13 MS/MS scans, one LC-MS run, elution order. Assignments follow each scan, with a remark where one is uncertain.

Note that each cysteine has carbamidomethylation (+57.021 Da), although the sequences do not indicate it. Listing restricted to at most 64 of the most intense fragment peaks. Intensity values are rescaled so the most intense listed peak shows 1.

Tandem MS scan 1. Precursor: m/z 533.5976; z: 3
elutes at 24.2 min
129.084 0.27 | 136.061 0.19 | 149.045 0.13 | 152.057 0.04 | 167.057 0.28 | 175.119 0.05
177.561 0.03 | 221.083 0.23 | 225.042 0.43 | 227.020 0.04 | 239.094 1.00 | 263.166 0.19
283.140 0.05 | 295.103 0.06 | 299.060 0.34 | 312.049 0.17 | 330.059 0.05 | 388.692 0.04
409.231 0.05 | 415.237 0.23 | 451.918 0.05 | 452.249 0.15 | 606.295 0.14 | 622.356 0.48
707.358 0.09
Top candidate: unidentified

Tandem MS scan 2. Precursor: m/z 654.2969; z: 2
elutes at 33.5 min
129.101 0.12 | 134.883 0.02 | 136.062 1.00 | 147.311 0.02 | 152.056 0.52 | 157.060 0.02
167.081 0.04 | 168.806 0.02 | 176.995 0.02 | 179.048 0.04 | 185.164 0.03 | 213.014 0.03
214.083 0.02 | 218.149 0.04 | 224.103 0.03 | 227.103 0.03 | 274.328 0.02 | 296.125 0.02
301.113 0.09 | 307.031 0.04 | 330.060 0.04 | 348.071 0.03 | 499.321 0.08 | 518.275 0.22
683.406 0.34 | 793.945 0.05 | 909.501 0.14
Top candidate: SSGS[Phospho]PEPSPAIAK (probable)
Chemical formula: C52H87N14O23P | Precursor error: -1.0 ppm
Assignments: 218.15 -> y2, 499.32 -> y5, 683.41 -> y7, 909.50 -> y9, 129.10 -> y1-H2O, 518.28 -> y11-H3PO4^2+, 157.06 -> b2-H2O, 214.08 -> b3-H2O, 301.11 -> b4-H3PO4

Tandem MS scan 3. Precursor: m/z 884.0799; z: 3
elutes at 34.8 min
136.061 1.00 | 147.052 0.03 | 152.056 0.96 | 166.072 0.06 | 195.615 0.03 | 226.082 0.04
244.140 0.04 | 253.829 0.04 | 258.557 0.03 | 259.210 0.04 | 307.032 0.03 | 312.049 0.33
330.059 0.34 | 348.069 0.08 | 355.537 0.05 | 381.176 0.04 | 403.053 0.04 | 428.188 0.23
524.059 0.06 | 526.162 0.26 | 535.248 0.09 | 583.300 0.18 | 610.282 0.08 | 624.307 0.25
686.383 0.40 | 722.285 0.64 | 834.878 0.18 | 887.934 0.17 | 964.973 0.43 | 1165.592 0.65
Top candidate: RSS[Phospho]DPVPGPPADTQPSASHPGGQSLK (uncertain); or RS[Phospho]SDPVPGPPADTQPSASHPGGQSLK (outside chance)
The site of the modification is ambiguous.
Assignments for the leading candidate: 686.38 -> y7, 1165.59 -> y12, 583.30 -> y12^2+, 887.93 -> y18^2+, 964.97 -> y20^2+, 244.14 -> b2, 526.16 -> b4, 722.29 -> b6, 428.19 -> b4-H3PO4, 624.31 -> b6-H3PO4, 381.18 -> int(PPAD), 535.25 -> int(PGPPAD), 610.28 -> int(PPADTQ)

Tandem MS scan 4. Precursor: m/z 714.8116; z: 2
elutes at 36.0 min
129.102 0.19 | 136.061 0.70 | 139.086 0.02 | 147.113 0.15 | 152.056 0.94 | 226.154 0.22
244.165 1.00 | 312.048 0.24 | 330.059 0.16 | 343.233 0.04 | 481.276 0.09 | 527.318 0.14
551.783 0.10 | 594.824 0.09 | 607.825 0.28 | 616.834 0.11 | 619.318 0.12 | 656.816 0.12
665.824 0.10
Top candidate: [Acetyl]-ATS[Phospho]PQKS[Phospho]PSVPK (uncertain); or [Acetyl]-AT[Phospho]SPQKS[Phospho]PSVPK (outside chance); or [Acetyl]-AT[Phospho]S[Phospho]PQKSPSVPK (outside chance)
The site of the modification is ambiguous.
Assignments for the leading candidate: 147.11 -> y1, 244.17 -> y2, 343.23 -> y3, 527.32 -> y5, 129.10 -> y1-H2O, 226.15 -> y2-H2O, 665.82 -> precursor-H3PO4^2+

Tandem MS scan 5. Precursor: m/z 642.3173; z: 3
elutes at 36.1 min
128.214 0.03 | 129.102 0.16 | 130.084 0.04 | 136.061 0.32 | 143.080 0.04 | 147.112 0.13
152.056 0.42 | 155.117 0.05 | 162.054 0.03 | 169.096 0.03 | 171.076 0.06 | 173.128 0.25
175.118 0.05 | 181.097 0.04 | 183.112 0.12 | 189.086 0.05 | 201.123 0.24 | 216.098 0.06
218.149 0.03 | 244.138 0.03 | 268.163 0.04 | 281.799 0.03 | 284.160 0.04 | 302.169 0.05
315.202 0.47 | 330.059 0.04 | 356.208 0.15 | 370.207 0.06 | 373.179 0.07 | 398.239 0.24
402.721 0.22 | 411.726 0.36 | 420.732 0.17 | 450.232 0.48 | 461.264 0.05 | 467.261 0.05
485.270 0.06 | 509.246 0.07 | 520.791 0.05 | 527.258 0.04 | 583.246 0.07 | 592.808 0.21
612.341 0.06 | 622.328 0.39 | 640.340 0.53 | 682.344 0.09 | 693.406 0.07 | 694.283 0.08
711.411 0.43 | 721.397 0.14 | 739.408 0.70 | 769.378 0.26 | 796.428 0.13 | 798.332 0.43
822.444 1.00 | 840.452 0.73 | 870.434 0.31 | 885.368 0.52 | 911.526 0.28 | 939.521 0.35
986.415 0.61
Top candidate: ESRPGLVTVTSSQST[Phospho]PAK (probable); or ESRPGLVTVTSSQS[Phospho]TPAK (outside chance)
The site of the modification is ambiguous.
Chemical formula: C77H134N23O32P | Precursor error: -0.1 ppm
Assignments for the leading candidate: 147.11 -> y1, 218.15 -> y2, 315.20 -> y3, 583.25 -> y5, 798.33 -> y7, 885.37 -> y8, 986.42 -> y9, 373.18 -> b3, 527.26 -> b5, 640.34 -> b6, 739.41 -> b7, 370.21 -> b7^2+, 840.45 -> b8, 420.73 -> b8^2+, 939.52 -> b9, 520.79 -> b10^2+, 129.10 -> y1-H2O, 130.08 -> y1-NH3, 201.12 -> y2-NH3, 398.24 -> y4-H3PO4, 485.27 -> y5-H3PO4, 694.28 -> y6-NH3, 509.25 -> b5-H2O, 622.33 -> b6-H2O, 721.40 -> b7-H2O, 822.44 -> b8-H2O, 411.73 -> b8-H2O^2+, 461.26 -> b9-H2O^2+, 189.09 -> a2, 612.34 -> a6, 711.41 -> a7, 911.53 -> a9, 169.10 -> int(PA), 216.10 -> int(SQ), 244.14 -> int(SR), 268.16 -> int(PGL), 284.16 -> int(TVT-H2O), 302.17 -> int(TVT)

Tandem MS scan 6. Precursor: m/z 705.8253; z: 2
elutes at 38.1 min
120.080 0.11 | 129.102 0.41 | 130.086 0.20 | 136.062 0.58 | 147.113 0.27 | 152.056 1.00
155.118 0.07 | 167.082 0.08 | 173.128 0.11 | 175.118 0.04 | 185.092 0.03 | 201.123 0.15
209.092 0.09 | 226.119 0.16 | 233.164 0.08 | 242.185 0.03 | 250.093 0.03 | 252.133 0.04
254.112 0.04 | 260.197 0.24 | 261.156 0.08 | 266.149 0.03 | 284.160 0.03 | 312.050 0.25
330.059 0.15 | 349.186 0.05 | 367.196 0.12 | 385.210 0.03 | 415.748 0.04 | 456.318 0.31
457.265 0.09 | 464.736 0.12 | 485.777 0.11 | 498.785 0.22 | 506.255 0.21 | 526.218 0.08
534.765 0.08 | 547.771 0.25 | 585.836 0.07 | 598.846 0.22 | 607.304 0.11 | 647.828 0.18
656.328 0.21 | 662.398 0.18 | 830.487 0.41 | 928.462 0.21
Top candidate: LSTT[Phospho]PAHS[Phospho]PVLK (probable)
Chemical formula: C56H97N15O23P2 | Precursor error: +0.2 ppm
Assignments: 147.11 -> y1, 260.20 -> y2, 456.32 -> y4, 928.46 -> y8, 464.74 -> y8^2+, 201.12 -> b2, 129.10 -> y1-H2O, 130.09 -> y1-NH3, 242.19 -> y2-H2O, 662.40 -> y6-H3PO4, 830.49 -> y8-H3PO4, 415.75 -> y8-H3PO4^2+, 506.26 -> y9-H3PO4^2+, 284.16 -> b3-H2O, 385.21 -> b4-H3PO4, 173.13 -> a2

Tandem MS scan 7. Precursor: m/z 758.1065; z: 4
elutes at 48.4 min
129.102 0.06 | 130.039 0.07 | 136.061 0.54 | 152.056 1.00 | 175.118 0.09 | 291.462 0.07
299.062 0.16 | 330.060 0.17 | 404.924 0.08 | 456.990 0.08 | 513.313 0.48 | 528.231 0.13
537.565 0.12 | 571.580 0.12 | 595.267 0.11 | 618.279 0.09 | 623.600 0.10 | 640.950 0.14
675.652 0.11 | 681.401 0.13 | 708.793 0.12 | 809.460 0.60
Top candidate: none found

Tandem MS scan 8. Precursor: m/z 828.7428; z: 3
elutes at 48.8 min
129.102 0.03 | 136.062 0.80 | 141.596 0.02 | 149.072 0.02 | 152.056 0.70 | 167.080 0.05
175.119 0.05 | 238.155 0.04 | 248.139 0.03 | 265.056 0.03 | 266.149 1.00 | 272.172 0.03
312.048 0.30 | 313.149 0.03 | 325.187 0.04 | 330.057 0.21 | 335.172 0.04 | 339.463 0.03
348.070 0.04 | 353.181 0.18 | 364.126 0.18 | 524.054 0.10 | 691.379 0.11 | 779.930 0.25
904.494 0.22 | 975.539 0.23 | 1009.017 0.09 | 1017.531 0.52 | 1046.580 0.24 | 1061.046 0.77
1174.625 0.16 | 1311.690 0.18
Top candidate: S[Phospho]PVSPQLQQQHQAAAAAFLQQR (probable)
Chemical formula: C104H167N34O35P | Precursor error: -0.2 ppm
Assignments: 175.12 -> y1, 691.38 -> y5, 904.49 -> y8, 975.54 -> y9, 1046.58 -> y10, 1174.63 -> y11, 1311.69 -> y12, 1017.53 -> y18^2+, 1061.05 -> y19^2+, 265.06 -> b2, 364.13 -> b3, 1009.02 -> y18-NH3^2+, 167.08 -> b2-H3PO4, 266.15 -> b3-H3PO4, 353.18 -> b4-H3PO4, 313.15 -> int(SPQ)

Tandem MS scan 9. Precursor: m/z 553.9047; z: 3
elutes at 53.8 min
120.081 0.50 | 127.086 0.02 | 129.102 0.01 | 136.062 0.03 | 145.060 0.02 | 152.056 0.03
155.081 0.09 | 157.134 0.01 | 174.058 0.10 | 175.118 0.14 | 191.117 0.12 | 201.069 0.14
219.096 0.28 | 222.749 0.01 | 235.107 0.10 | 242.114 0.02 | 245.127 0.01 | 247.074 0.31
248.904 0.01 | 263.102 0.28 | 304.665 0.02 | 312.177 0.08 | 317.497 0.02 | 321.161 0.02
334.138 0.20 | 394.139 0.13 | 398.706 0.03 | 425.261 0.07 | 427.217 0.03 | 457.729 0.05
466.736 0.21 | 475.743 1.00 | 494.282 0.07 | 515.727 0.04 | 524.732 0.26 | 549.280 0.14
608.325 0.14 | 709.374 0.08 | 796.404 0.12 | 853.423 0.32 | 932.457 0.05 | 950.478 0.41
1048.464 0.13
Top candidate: MDFAFPGSTNS[Phospho]LHR (secure)
Chemical formula: C69H103N20O24PS | Precursor error: +0.6 ppm
Assignments: 175.12 -> y1, 312.18 -> y2, 425.26 -> y3, 524.73 -> y9^2+, 247.07 -> b2, 394.14 -> b3, 494.28 -> y4-H3PO4, 608.33 -> y5-H3PO4, 304.67 -> y5-H3PO4^2+, 709.37 -> y6-H3PO4, 796.40 -> y7-H3PO4, 398.71 -> y7-H3PO4^2+, 853.42 -> y8-H3PO4, 427.22 -> y8-H3PO4^2+, 950.48 -> y9-H3PO4, 475.74 -> y9-H3PO4^2+, 515.73 -> y9-H2O^2+, 549.28 -> y10-H3PO4^2+, 127.09 -> int(PG-CO), 145.06 -> int(GS), 155.08 -> int(PG), 235.11 -> int(DF-CO), 242.11 -> int(PGS), 245.13 -> int(FP), 263.10 -> int(DF), 334.14 -> int(DFA), 120.08 -> immonium F

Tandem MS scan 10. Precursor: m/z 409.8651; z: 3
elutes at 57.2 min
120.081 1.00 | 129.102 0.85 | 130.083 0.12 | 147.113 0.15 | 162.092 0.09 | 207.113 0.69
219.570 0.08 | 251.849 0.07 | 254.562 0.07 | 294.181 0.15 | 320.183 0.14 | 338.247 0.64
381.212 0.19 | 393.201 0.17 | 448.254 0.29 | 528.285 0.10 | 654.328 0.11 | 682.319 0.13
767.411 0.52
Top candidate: none found

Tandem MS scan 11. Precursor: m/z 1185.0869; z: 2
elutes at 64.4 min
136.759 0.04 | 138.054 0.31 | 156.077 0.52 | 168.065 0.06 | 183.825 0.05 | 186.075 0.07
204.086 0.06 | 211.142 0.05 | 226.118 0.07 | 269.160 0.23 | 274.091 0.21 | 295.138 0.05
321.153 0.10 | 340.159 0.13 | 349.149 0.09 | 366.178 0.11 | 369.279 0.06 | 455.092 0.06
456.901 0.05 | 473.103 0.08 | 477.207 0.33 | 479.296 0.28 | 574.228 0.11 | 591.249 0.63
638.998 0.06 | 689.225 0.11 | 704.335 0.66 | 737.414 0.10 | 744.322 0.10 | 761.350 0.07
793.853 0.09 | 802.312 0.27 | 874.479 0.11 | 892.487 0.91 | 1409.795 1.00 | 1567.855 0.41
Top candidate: none found

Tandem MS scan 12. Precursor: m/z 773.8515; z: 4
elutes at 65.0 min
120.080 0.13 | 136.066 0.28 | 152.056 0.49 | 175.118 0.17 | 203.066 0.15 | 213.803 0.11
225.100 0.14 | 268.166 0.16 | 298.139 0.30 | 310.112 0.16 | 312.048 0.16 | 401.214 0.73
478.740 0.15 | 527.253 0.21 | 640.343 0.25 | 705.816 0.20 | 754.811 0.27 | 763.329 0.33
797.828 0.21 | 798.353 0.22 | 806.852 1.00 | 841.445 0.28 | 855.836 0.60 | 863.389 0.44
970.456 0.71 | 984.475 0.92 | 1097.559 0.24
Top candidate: DSLLDGHFVLATLSDTDSHSQDLGS[Phospho]PER (probable)
Chemical formula: C127H199N36O52P | Precursor error: -0.1 ppm
Assignments: 175.12 -> y1, 401.21 -> y3, 754.81 -> y13^2+, 855.84 -> y15^2+, 203.07 -> b2, 984.48 -> b9, 1097.56 -> b10, 527.25 -> y5-H3PO4, 640.34 -> y6-H3PO4, 970.46 -> y9-H3PO4, 705.82 -> y13-H3PO4^2+, 763.33 -> y14-H3PO4^2+, 806.85 -> y15-H3PO4^2+, 863.39 -> y16-H3PO4^2+, 298.14 -> b3-H2O, 225.10 -> int(SH), 310.11 -> int(DGH), 120.08 -> immonium F

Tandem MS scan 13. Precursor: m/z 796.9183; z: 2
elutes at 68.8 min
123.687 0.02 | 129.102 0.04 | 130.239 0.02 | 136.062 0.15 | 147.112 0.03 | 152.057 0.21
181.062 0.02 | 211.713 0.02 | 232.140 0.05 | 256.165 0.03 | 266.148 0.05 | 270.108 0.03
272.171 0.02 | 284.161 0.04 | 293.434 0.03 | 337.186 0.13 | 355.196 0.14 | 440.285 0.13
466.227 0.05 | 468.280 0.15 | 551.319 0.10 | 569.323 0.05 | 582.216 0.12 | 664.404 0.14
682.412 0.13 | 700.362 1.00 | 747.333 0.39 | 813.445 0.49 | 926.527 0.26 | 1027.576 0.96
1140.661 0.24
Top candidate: LS[Phospho]TAITLLPLEEGR (favoured); or LST[Phospho]AITLLPLEEGR (outside chance)
The site of the modification is ambiguous.
Assignments for the leading candidate: 232.14 -> y2, 700.36 -> y6, 813.45 -> y7, 926.53 -> y8, 1027.58 -> y9, 1140.66 -> y10, 284.16 -> b3-H3PO4, 355.20 -> b4-H3PO4, 468.28 -> b5-H3PO4, 569.32 -> b6-H3PO4, 682.41 -> b7-H3PO4

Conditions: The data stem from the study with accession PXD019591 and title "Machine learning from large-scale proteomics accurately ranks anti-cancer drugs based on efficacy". Sample organism: Homo sapiens. Conditions of this sample: material: cancer cell line. Enzyme used for proteolysis: trypsin. Spectra were acquired on Q Exactive Plus.